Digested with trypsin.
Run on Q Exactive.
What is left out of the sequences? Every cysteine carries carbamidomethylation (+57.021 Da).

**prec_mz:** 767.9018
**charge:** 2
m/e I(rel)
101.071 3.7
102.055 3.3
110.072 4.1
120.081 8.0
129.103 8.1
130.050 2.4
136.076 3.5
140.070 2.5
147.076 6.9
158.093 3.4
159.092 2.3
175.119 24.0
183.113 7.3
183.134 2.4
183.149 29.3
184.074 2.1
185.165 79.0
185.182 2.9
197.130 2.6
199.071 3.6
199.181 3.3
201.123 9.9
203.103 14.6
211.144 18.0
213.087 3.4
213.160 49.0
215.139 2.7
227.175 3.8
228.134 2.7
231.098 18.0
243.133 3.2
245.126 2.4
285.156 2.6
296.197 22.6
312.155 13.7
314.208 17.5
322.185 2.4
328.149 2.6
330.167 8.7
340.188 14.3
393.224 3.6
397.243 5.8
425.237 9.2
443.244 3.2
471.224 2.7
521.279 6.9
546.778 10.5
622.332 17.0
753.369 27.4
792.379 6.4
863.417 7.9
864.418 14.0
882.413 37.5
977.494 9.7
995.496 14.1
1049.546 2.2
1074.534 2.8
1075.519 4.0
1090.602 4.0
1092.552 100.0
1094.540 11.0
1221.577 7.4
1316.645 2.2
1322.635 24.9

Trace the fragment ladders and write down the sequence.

With m/z 767.9018 and charge 2+, the precursor has a neutral mass of 1533.789 Da.

y series (read from the C-terminus; start 19.018, water plus a proton):
y1 175.119: +156.101 = R
y2 322.185: +147.066 = F
y3 393.224: +71.039 = A
y4 521.279: +128.055 = Q
y5 622.332: +101.053 = T
y6 753.369: +131.037 = M
y7 882.413: +129.044 = E
y8 995.496: +113.083 = L/I
y9 1092.552: +97.056 = P
y10 1221.577: +129.025 = E
y11 1322.635: +101.058 = T
Going from the last y ion to the whole peptide (MH+): 212.16 = a gap that fits L/I + V (order open)

b ions: N-terminus first, starting mass one proton (1.007):
b2 213.160: +212.153 = a gap that fits L/I + V (order open)
b3 314.208: +101.048 = T
b4 443.244: +129.036 = E

Putting the steps together: [gap 212.153]TEPLEMTQAFR. This is not a full sequence. L = Leu or Ile.

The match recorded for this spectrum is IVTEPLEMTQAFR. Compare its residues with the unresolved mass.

The gap of 212.153 is IV, calculated 212.152.
Whole peptide: calculated 1533.786 Da, measured 1533.789.

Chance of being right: 99%
Interpreted peaks: 101.071 immonium Q, 102.055 immonium E, 120.081 immonium F, 158.093 y_1-NH3, 175.119 y_1, 183.113 internal VT-H2O, 183.149 internal PL-CO, 185.165 a_2, 201.123 internal VT, 203.103 internal TE-CO, 211.144 internal PL, 213.087 internal TE-H2O, 213.160 b_2, 215.139 internal LE-CO, 231.098 internal TE, 243.133 internal LE, 296.197 b_3-H2O, 312.155 internal VTE-H2O, 314.208 b_3, 322.185 y_2, 328.149 internal TEP, 330.167 internal VTE, 340.188 internal EPL, 393.224 y_3, 425.237 b_4-H2O, 443.244 b_4, 471.224 internal PLEM, 521.279 y_4, 546.778 y_9^2, 622.332 y_5, 753.369 y_6, 864.418 y_7-H2O, 882.413 y_7, 977.494 y_8-H2O, 995.496 y_8, 1074.534 y_9-H2O, 1075.519 y_9-NH3, 1092.552 y_9, 1221.577 y_10, 1322.635 y_11